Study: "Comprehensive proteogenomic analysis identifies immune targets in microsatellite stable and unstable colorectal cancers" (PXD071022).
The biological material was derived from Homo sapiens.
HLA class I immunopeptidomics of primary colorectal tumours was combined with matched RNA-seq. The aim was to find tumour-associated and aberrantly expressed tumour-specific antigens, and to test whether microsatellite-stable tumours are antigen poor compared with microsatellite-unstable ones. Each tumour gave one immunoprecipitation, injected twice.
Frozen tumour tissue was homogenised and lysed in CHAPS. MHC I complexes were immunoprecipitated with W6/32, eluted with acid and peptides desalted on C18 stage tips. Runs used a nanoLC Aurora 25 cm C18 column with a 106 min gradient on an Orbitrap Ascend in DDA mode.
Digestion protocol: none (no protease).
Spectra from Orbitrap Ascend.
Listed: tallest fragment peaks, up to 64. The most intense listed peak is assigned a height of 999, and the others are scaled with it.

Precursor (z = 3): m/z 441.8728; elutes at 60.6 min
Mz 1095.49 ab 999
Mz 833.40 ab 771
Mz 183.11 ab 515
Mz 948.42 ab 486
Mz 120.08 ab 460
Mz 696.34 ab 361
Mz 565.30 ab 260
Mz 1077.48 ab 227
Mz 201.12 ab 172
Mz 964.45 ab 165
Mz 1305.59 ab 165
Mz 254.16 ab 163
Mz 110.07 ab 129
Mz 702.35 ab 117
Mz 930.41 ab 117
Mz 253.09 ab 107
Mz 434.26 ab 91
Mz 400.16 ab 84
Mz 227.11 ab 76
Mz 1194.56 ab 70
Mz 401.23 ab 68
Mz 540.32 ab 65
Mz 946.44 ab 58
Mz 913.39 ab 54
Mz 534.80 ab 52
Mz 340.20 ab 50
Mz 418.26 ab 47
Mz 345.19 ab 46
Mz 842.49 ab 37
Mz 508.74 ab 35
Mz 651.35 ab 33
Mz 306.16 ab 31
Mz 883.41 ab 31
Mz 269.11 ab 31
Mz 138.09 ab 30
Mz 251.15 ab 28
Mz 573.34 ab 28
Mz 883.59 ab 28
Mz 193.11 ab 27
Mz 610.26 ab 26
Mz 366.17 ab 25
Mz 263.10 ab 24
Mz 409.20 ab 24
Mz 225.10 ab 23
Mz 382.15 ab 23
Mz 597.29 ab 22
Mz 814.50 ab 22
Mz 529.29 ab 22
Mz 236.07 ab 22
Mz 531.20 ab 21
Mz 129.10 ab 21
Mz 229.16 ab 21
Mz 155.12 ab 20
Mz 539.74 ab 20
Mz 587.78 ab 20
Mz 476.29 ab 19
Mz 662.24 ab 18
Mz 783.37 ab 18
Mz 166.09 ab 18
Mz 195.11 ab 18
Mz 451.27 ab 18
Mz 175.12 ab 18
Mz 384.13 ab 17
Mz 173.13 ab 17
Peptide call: EVFDHMMKRM
Match confidence: 99%
Other candidates: nothing close
Modifications: none
Chemical formula: C56H90N16O15S3
Calculated monoisotopic mass: 1322.5934 Da
Precursor error: +2.4 ppm
Observed mass: 1322.597 Da
Order not shown by the fragments: none
Assignments: 1095.49 is y8, 833.40 is y6, 948.42 is y7, 120.08 is imm. F, 696.34 is y5, 565.30 is y4, 1077.48 is y8-H2O, 201.12 is a2, 110.07 is imm. H, 930.41 is y7-H2O, 253.09 is internal DH, 434.26 is y3, 400.16 is internal FDH, 1194.56 is y9, 306.16 is y2, 269.11 is internal HM, 610.26 is b5-H2O, 263.10 is internal FD, 225.10 is internal DH-CO, 531.20 is internal FDHM, 587.78 is b9^2+, 384.13 is internal DHM